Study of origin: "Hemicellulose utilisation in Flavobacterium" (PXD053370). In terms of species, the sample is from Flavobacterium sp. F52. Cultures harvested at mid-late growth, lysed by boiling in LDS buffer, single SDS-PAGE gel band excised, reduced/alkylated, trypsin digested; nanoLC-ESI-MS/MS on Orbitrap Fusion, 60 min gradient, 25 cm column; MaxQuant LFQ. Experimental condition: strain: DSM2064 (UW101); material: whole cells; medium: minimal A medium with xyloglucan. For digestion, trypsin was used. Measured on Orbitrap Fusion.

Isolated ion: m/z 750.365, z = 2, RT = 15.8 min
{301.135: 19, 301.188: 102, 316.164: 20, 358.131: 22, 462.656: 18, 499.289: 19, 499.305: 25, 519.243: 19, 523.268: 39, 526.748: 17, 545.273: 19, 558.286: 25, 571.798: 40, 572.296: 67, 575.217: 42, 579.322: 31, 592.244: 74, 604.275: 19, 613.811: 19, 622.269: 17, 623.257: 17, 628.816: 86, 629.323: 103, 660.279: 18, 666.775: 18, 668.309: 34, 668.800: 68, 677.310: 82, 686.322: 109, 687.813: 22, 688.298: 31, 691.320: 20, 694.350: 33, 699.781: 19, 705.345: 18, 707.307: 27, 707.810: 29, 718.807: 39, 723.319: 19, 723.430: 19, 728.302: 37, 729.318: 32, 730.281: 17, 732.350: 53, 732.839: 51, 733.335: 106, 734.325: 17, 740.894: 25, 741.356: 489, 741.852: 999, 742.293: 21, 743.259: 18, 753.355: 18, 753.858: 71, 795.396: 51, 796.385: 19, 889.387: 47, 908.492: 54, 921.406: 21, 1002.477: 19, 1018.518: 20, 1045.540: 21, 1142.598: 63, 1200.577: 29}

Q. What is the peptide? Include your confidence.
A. QDNPHLTDRFEK
Probability: 99%

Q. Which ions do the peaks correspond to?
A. {"358.131": "b3", "523.268": "y8^2", "571.798": "y9^2", "575.217": "b5-NH3", "579.322": "y4", "592.244": "b5", "604.275": "b10-NH3^2", "628.816": "y10^2", "629.323": "y10^2 M+1", "668.309": "b11-H2O^2", "668.800": "b11-NH3^2", "677.310": "b11^2", "688.298": "b6-NH3", "694.350": "y5", "705.345": "b6", "741.356": "parent-H2O^2", "741.852": "parent-NH3^2", "795.396": "y6", "908.492": "y7", "921.406": "b8", "1045.540": "y8", "1142.598": "y9"}

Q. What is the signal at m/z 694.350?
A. The peak at m/z 694.350 is the ion y5, which here means the last 5 residues (DRFEK), charge 1+.